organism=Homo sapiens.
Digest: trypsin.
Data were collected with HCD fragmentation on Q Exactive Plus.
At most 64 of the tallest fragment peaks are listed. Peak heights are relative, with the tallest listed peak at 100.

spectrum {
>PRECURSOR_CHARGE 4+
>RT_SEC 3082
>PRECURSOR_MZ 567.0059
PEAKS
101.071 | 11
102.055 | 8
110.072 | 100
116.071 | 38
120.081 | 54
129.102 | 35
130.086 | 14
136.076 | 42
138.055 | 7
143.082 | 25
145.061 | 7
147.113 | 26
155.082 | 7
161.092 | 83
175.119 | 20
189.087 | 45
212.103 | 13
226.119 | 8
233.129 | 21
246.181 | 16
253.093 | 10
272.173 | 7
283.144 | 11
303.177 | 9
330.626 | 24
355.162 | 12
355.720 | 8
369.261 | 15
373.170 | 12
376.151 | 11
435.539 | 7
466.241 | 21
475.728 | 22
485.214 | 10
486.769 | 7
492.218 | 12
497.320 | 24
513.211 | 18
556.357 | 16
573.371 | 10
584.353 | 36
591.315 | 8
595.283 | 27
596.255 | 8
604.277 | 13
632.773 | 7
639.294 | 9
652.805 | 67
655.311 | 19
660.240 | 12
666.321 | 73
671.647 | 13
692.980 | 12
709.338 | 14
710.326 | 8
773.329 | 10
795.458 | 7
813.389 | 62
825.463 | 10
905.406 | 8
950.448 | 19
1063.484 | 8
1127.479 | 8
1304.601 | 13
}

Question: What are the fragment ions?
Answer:
imm E	102.055
imm H	110.072
imm F	120.081
imm Y	136.076
int. PG	155.082
a2+	161.092
y1+	175.119
b2+	189.087
int. PGA	226.119
int. DH	253.093
y3+	303.177
int. PGAE	355.162
int. PYD	376.151
y12+++	435.539
y4+	466.241
y8++	475.728
int. AEHF	485.214
int. PGAEH	492.218
int. PYDH	513.211
y5+	595.283
y11++	604.277
y12++	652.805
y6+	666.321
y18+++	692.980
int. PYDHM(ox)L	773.329
y7+	813.389
y8+	950.448
y12+	1304.601

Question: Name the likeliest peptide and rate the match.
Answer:
* TSPYDHM(ox)LPGAEHFAEYAGR (99%)

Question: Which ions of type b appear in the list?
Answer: b2.

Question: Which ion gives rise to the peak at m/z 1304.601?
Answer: m/z 1304.601 is assigned as y12+, that is, the last 12 residues (PGAEHFAEYAGR), charge 1+.

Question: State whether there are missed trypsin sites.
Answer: Missed cleavages: none.